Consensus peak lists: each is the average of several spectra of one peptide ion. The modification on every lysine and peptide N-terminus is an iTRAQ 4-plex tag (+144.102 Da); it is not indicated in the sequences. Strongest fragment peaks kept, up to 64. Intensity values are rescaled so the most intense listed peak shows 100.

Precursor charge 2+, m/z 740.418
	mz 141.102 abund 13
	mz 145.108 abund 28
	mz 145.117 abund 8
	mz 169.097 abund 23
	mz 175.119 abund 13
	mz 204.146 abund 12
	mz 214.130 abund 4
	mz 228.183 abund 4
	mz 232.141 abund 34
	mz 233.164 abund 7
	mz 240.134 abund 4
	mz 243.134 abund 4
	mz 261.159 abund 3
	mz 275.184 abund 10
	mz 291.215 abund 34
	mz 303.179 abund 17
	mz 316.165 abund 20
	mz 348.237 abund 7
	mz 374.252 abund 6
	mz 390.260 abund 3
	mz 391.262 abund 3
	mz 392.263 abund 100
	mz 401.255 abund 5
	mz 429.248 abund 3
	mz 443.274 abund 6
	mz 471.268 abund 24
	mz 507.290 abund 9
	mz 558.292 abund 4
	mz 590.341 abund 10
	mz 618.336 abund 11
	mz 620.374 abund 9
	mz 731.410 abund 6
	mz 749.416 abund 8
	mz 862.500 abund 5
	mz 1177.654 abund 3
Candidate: SAPAFIELDTK [0.99]
Molecular formula: C62[13C]6H110N14[15N]2O20
From protein: ATP synthase subunit beta, chloroplastic (atpB, P19366)
Position in protein: 135-145
Taxon: Arabidopsis thaliana
Marked peaks: 392.263 (y2), 291.215 (y1), 232.141 (b1), 145.108 (intact tag), 471.268 (b4), 169.097 (int(AP)), 316.165 (int(PAF)), 303.179 (b2), 141.102 (int(AP-CO)), 204.146 (a1), 618.336 (b5), 590.341 (a5), 275.184 (a2), 620.374 (y4), 507.290 (y3), 749.416 (y5), 233.164 (int(FI-CO)), 443.274 (a4), 374.252 (y2-H2O), 862.500 (y6), 243.134 (int(IE)), 558.292 (int(PAFIE)), 240.134 (int(APA)), 261.159 (int(FI)), 429.248 (int(PAFI)), 1177.654 (y9)

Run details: Taxonomy: Arabidopsis thaliana. The fragmentation method was HCD.